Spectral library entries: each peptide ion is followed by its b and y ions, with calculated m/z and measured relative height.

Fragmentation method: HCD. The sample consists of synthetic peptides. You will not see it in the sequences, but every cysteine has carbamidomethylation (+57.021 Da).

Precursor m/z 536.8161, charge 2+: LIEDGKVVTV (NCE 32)
118.086	20	y1
219.134	55	y2
227.175	70	b2
602.387	19	y6
656.361	8	b6
717.414	26	y7
755.430	18	b7
846.457	100	y8
854.498	18	b8
959.541	23	y9

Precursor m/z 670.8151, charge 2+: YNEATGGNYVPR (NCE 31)
175.119	25	y1
272.172	95	y2
278.114	59	b2
371.240	15	y3
407.156	29	b3
432.222	4	y8^2
478.193	7	b4
534.303	8	y4
705.368	15	y6
762.389	75	y7
863.437	100	y8
934.474	53	y9
1063.517	47	y10
1177.560	6	y11

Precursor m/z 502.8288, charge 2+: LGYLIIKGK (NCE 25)
147.113	6	y1
171.113	22	b2
204.134	18	y2
332.229	22	y3
334.176	70	b3
336.244	4	y6^2
417.776	69	y7^2
445.313	58	y4
446.287	46	y8^2
447.260	37	b4
558.397	100	y5
560.344	22	b5
671.481	80	y6
673.428	6	b6
801.523	2	b7
834.545	31	y7
858.545	3	b8
891.566	54	y8

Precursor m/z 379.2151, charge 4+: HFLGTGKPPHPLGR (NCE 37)
175.119	19	y1
221.642	26	y4^2
232.140	22	y2
285.135	48	b2
290.172	15	y5^2
338.698	9	y6^2
345.224	46	y3
387.224	15	y7^2
398.219	7	b3
419.732	6	b8^2
442.277	100	y4
455.240	6	b4
579.336	12	y5
585.314	1	b11^2
613.309	2	b6
676.389	22	y6
741.404	2	b7
773.442	12	y7

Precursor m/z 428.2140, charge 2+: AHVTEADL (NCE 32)
132.102	79	y1
209.103	100	b2
247.129	29	y2
308.172	76	b3
409.219	19	b4
538.262	32	b5
609.299	15	b6
724.326	25	b7

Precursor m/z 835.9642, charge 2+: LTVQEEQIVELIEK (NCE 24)
147.113	12	y1
215.139	32	b2
276.155	40	y2
314.207	3	b3
389.239	31	y3
442.266	21	b4
502.324	26	y4
571.309	18	b5
631.366	43	y5
679.364	42	y11^2
700.351	11	b6
728.898	69	y12^2
730.435	57	y6
779.422	11	y13^2
828.410	12	b7
843.519	31	y7
941.494	14	b8
971.577	38	y8
1040.562	11	b9
1100.620	64	y9
1169.605	12	b10
1229.662	100	y10
1282.689	10	b11
1357.721	62	y11
1395.773	4	b12
1456.789	21	y12
1557.837	3	y13

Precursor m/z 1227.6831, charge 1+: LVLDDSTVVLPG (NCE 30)
173.092	23	y2
213.160	54	b2
326.244	31	b3
441.271	27	b4
556.298	54	b5
643.330	21	b6
744.377	81	b7
843.446	100	b8
942.514	37	b9

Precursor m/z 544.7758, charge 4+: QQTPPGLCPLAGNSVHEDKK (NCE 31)
147.113	7	y1
257.124	3	b2
275.208	19	y2
358.172	6	b3
390.235	4	y3
432.230	18	y12^3
485.573	6	y13^3
507.254	9	y9^2
519.277	5	y4
542.773	34	y10^2
599.315	16	y11^2
606.977	1	y17^3
609.299	33	b6
647.841	100	y12^2
656.336	13	y5
722.383	46	b7
727.856	9	y13^2
755.405	3	y6
842.437	4	y7
882.414	7	b8
1013.501	11	y9
1084.538	23	y10
1197.622	5	y11

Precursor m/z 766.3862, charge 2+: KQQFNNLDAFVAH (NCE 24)
156.077	100	y1
227.114	72	y2
257.161	7	b2
326.182	18	y3
385.219	7	b3
473.251	7	y4
494.746	3	b8^2
530.265	7	b9^2
532.288	5	b4
544.288	20	y5
603.799	9	b10^2
638.309	2	y11^2
646.331	2	b5
653.333	6	b11^2
659.315	9	y6
688.852	3	b12^2
702.339	15	y12^2
760.374	3	b6
772.399	5	y7
873.458	4	b7
886.442	4	y8
988.485	12	b8
1000.485	6	y9
1059.522	8	b9
1147.553	6	y10
1206.590	9	b10
1275.612	4	y11
1305.659	6	b11
1376.696	3	b12

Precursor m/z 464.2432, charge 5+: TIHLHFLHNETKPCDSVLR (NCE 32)
175.119	28	y1
215.139	7	b2
288.203	38	y2
301.674	2	b5^2
352.198	10	b3
375.208	2	b6^2
387.271	20	y3
423.711	49	y7^2
465.282	3	b4
474.303	43	y4
485.905	40	y12^3
487.758	15	y8^2
491.265	2	b12^3
523.600	8	y13^3
538.282	12	y9^2
572.623	13	y14^3
589.330	27	y5
602.341	2	b5
602.803	6	y10^2
618.309	30	y15^3
621.823	3	b10^2
644.312	3	b16^3
656.004	21	y16^3
659.825	34	y11^2
672.346	2	b11^2
701.690	2	y17^3
728.354	24	y12^2
749.361	22	y6
784.896	10	y13^2
846.414	100	y7
858.430	15	y14^2
862.493	5	b7
926.960	3	y15^2
974.509	7	y8
1075.556	5	y9
1204.599	2	y10

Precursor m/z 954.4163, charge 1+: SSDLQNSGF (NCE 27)
166.086	7	y1
223.108	6	y2
290.098	100	b3
403.182	83	b4
424.183	27	y4
531.241	68	b5
552.241	43	y5
645.284	40	b6
732.316	53	b7
789.337	13	b8

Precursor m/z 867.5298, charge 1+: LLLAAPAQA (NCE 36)
218.114	66	y2
227.175	93	b2
289.151	28	y3
340.259	46	b3
386.203	100	y4
411.297	16	b4
457.241	15	y5
482.334	3	b5
579.386	2	b6